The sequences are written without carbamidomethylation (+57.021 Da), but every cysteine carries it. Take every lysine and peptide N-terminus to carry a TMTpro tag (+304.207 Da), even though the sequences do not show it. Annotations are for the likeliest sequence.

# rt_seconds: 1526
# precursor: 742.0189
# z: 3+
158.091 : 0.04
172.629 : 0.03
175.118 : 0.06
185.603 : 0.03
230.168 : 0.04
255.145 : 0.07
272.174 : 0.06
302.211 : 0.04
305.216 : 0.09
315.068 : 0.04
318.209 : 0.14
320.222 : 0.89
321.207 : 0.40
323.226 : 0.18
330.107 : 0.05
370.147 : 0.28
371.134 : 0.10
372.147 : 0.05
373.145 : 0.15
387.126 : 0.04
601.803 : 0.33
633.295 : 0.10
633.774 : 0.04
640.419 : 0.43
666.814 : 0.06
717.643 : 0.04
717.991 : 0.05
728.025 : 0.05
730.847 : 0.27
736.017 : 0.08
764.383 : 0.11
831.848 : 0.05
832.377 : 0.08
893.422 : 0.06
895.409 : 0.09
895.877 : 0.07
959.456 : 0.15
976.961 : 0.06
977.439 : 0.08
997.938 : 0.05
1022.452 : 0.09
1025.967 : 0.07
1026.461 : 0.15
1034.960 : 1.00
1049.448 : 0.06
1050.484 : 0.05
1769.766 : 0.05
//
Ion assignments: 158.09 -> y1-NH3+; 175.12 -> y1+; 255.15 -> y2-NH3+; 272.17 -> y2+; 305.22 -> whole tag; 601.80 -> y10++; 633.30 -> b8++; 730.85 -> y12++; 736.02 -> precursor-H2O+++; 764.38 -> b4+; 893.42 -> b5+; 895.41 -> b13++; 959.46 -> y8+; 976.96 -> b14++; 1022.45 -> b6+
Peptide: QESDEESRPQNANYPR
How sure: probable
Also possible: -
Mods: only the fixed ones; Error: -5.8 ppm; Cleavages seen: 7 of 15; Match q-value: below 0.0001; From protein: Transcription intermediary factor 1-alpha (TRIM24, O15164); Position in protein: 742-757; Observed mass: 2223.035 Da; Residues whose order the peaks leave open: Q1-D4, S7-R8, P9-N13

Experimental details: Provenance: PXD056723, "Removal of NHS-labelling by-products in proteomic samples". The study's record names Homo sapiens and Bos taurus. Sample details: strain: Expi293; material: cell line tryptic peptides; treatment: Tris quench. The enzyme used for digestion was trypsin. For these measurements the instrument was Orbitrap Ascend and fragmentation was done by HCD.